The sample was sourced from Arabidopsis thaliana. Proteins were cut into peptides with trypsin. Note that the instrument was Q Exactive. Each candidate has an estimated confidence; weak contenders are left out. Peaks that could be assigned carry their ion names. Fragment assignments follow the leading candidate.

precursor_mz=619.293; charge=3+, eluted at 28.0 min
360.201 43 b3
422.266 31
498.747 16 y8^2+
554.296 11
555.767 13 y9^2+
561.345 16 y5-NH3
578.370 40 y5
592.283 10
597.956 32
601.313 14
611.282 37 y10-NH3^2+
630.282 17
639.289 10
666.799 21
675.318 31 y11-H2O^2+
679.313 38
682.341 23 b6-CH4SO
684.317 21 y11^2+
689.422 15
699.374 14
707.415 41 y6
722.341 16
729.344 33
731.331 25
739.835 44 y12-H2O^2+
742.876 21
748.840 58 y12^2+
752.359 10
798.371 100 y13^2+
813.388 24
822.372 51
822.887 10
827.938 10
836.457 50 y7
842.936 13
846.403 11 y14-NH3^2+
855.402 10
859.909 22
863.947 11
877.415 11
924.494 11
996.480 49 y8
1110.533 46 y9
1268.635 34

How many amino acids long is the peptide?
15 residues.

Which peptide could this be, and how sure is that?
{"M(+15.99)LVEEQNC(+57.02)EEGVFKK": "near certain, 99%"}

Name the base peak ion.
mz=798.371; ion=y13^2+; description=the last 13 residues (VEEQNCEEGVFKK), charge 2+